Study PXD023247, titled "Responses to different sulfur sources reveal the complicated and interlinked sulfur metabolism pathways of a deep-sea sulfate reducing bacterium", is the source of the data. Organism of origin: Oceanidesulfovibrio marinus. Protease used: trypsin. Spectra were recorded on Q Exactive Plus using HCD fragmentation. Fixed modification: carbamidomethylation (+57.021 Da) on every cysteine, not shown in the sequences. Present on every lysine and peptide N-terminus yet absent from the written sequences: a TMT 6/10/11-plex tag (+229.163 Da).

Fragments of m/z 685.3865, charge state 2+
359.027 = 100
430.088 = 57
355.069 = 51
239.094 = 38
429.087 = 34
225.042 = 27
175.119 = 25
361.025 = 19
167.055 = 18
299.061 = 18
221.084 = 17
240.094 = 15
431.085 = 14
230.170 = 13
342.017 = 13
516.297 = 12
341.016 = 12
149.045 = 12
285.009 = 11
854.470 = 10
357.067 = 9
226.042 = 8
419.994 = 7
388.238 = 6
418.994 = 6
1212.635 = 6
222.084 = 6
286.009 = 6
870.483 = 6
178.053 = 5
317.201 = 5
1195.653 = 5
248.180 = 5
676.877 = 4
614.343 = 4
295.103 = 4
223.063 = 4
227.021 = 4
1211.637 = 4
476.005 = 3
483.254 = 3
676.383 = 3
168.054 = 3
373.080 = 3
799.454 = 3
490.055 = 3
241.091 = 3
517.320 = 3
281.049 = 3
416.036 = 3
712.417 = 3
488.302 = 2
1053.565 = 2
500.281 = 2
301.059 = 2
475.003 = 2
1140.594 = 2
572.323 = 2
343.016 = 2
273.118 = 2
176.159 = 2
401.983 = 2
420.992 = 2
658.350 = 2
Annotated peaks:
| m/z | ion |
|---|---|
| 175.119 | y(1) |
| 230.170 | cleaved tag |
| 273.118 | y(2)-NH3 |
| 317.201 | b(1) |
| 388.238 | b(2) |
| 483.254 | y(4)-NH3 |
| 488.302 | a(3) |
| 500.281 | y(4) |
| 516.297 | b(3) |
| 658.350 | y(6) |
| 676.383 | prec-H2O^2 |
| 676.877 | prec-NH3^2 |
| 712.417 | b(5) |
| 799.454 | b(6) |
| 854.470 | y(8) |
| 870.483 | b(7) |
| 1053.565 | y(10) |
| 1195.653 | b(10) |
Ranking:
- SAQPVSAPLDR (prob. 80%)
- another sequence or form (prob. 20%)
Measured neutral mass: 1368.758 Da